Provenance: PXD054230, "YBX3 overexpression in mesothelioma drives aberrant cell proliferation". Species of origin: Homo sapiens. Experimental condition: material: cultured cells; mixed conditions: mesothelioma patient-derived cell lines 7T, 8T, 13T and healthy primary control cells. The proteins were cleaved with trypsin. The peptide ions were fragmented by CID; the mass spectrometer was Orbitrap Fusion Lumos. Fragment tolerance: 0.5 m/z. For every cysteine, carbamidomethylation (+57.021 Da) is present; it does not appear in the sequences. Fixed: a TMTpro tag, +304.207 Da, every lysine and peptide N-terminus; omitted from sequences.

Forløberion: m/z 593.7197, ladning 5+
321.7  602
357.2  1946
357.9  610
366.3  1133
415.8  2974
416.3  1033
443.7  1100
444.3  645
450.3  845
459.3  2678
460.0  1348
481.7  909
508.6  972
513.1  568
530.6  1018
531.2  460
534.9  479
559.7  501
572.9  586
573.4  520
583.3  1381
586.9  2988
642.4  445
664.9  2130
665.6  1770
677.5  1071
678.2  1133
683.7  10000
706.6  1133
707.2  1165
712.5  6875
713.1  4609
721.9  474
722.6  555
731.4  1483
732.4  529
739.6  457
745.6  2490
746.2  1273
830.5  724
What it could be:
1) GGPGSAVSPYPTFNPSSDVAALHK, probability 90%
Modified residues: only the fixed ones | Bonds covered: 7 of 23 | Protein match: Annexin A1 (ANXA1, P04083) | Species: Homo sapiens
Peak identities: y(8)^2 (572.9), y(10)^2 +PS (664.9), y(11)^2 +N (721.9), y(16)^3 (683.7), y(17)^3 +S (712.5), y(18)^3 +V (745.6), b(4) (573.4), b(6) +SA (731.4), b(7) +V (830.5), b(5)-H2O (642.4), b(6) iso1 (732.4)